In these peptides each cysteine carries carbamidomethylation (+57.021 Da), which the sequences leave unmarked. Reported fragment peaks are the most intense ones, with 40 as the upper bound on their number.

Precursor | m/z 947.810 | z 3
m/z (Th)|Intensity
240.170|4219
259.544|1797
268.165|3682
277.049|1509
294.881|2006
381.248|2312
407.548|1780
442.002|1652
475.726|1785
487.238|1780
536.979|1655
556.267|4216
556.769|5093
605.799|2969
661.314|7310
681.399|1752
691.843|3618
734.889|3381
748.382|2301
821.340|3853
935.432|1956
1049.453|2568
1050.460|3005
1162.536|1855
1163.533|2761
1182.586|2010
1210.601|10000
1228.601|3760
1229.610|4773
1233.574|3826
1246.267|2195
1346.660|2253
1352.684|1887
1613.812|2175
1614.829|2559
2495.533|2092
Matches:
#1 (pyro)-QVASHAGLHSASVPGILALDLCPSDTNK, probability 0.90
Modified residues: cyclisation to pyroglutamate on the N-terminus
Molecular formula: C122H197N35O41S
Theoretical neutral mass: 2840.4127 Da
Explained intensity: 64%
Bond coverage: 8 of 27
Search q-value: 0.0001
Precursor neutral mass: 2840.408 Da
Peak annotations: y6 at 661.314; y7 at 821.340; y9 at 1049.453; y10 at 1162.536; y11 at 1233.574; y12 at 1346.660; y15 at 1613.812; b13 at 1228.601; b15²⁺ at 691.843; b16²⁺ at 748.382; b12-H2O²⁺ at 556.267; b13-H2O at 1210.601; b13-H2O²⁺ at 605.799; internal-PGI at 268.165; internal-PGIL at 381.248; b12-H2O²⁺+i at 556.769; y9+i at 1050.460; b13+i at 1229.610

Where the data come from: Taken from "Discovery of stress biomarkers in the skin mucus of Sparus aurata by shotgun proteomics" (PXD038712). This sample is of Sparus aurata origin. Experimental condition: material: skin mucus; treatment: hypoxia. Digest: trypsin. The data come from Q Exactive.